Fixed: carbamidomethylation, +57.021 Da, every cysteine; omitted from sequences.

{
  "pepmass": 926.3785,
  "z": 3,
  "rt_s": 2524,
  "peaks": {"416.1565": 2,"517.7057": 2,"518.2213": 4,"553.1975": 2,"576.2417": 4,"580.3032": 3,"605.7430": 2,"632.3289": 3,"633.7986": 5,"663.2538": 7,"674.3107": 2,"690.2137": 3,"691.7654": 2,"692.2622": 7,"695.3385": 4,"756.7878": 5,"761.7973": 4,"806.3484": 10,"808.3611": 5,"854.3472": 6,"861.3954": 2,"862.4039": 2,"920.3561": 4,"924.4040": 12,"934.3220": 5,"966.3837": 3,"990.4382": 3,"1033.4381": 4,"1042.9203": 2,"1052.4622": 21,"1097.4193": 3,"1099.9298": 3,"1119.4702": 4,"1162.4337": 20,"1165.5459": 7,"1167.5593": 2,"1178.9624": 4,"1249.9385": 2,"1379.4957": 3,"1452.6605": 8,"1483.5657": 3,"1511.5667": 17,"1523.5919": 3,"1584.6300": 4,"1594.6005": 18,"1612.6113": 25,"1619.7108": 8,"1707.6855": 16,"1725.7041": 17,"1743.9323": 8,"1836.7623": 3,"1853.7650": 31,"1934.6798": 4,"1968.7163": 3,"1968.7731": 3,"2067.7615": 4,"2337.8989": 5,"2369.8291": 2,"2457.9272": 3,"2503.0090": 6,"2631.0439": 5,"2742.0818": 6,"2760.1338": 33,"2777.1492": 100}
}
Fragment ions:
m/z 580.3032: y5
m/z 695.3385: y6
m/z 924.4040: y8
m/z 1052.4622: y9
m/z 1165.5459: y10
m/z 633.7986: y11^2
m/z 1452.6605: y13
m/z 808.3611: y14^2
m/z 553.1975: b5
m/z 934.3220: b8
m/z 1162.4337: b10
m/z 663.2538: b11^2
m/z 691.7654: b12^2
m/z 1511.5667: b13
m/z 1612.6113: b14
m/z 1725.7041: b15
m/z 1853.7650: b16
m/z 2503.0090: b22
m/z 2631.0439: b23
m/z 518.2213: y9-NH3^2
m/z 1594.6005: b14-H2O
m/z 1707.6855: b15-H2O
m/z 854.3472: b15-H2O^2
m/z 2337.8989: b21-H2O
m/z 1483.5657: a13
m/z 2777.1492: precursor
Sequences that fit:
  DGQDHHEDVEYGETLQNDDGTFQK - 90%
Mods: none | Formula: C115H165N33O48 | Monoisotopic mass: 2776.1485 Da | Matched intensity: 67% | Precursor neutral mass: 2776.114 Da
Likely co-fragmented peptide: CISQSMVCNGDQDCEEDNQDELK [z=3] - b5 576.2417, b7 806.3484, y7 861.3954, b8 966.3837, y8 990.4382, y9 1119.4702, y16 1968.7163

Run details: Protease: trypsin. The instrument was timsTOF Pro.